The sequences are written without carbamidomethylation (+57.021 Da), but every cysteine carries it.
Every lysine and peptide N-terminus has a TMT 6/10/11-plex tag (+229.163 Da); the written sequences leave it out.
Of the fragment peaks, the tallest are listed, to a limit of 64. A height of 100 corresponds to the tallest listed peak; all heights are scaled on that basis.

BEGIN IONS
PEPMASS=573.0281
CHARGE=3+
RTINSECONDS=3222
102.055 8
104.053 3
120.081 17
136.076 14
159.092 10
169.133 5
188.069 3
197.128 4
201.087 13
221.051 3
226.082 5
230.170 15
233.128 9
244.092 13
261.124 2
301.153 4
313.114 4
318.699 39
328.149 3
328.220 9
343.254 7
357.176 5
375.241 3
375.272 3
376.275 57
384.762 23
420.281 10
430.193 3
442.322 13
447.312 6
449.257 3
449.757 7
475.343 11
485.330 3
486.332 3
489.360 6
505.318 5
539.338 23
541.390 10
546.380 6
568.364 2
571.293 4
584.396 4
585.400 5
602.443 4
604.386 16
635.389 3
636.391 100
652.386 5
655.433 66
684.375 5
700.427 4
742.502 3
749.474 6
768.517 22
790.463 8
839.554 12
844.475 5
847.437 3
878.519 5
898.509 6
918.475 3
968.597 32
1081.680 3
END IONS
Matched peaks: y1 = 376.28, y2 = 539.34, y3 = 636.39, y3^2 = 318.70, y4 = 749.47, y4^2 = 375.24, y5 = 878.52, b1 = 343.25, b2 = 442.32, b3 = 541.39, b4 = 655.43, b5 = 768.52, b6 = 839.55, b7 = 968.60, b8 = 1081.68, AE internal = 201.09, PY-CO internal = 233.13, PY internal = 261.12, immonium E = 102.06, immonium Y = 136.08, intact tag = 230.17
Top candidate: LVVNIAELPYK
Posterior probability: 99%
Monoisotopic mass: 1716.0591 Da
Precursor mass error: +1.9 ppm
Backbone bonds with an ion: 10 of 10
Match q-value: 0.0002
Source protein: NAD(P)/FAD-dependent oxidoreductase (DQK91_13315, A0A6P1ZG25)
Organism: Oceanidesulfovibrio marinus

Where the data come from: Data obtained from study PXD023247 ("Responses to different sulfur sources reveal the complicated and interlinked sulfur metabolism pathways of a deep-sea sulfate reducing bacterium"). Source organism: Oceanidesulfovibrio marinus. Recorded for this sample: run type: fraction series; strain: CS1; material: cells. Proteins were proteolysed with trypsin. Data were collected with HCD fragmentation on Q Exactive Plus.